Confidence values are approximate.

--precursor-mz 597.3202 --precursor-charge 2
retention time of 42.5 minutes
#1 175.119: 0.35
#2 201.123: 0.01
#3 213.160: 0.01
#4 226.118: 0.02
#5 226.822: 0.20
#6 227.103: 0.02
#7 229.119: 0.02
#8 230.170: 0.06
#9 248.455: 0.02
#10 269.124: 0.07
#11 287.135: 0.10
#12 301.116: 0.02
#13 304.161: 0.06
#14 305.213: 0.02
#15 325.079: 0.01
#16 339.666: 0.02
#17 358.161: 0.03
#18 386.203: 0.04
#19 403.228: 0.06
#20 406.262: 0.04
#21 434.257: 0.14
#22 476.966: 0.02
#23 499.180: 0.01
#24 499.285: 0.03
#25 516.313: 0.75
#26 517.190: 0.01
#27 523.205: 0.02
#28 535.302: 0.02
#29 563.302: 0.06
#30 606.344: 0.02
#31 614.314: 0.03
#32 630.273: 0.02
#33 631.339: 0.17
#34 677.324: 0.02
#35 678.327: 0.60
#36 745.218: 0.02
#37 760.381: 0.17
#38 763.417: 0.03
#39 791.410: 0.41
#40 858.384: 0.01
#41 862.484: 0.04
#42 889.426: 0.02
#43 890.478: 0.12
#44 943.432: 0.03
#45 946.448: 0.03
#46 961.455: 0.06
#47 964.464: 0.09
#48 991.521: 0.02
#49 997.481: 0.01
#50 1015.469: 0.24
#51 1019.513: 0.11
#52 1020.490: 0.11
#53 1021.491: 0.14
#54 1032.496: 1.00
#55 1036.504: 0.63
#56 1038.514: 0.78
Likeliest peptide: [TMTpro]-EEDLVER
Est. probability: 0.99
Elemental formula: C44[13C]7H85N11[15N]2O19 | Calculated mass: 1192.6260 Da | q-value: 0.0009
Assigned peaks: 175.119 is y1, 201.123 is internal-DL-CO, 213.160 is internal-LV, 229.119 is internal-DL, 287.135 is y2-NH3, 304.161 is y2, 305.213 is whole tag, 358.161 is internal-EDL, 386.203 is y3-NH3, 403.228 is y3, 406.262 is a1, 434.257 is b1, 499.285 is y4-NH3, 516.313 is y4, 535.302 is a2, 563.302 is b2, 614.314 is y5-NH3, 631.339 is y5, 678.327 is b3, 760.381 is y6, 763.417 is a4, 791.410 is b4, 862.484 is a5, 890.478 is b5, 991.521 is a6, 1019.513 is b6

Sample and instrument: The protein sample was treated with trypsin for digestion. Spectra were acquired on Orbitrap Fusion Lumos.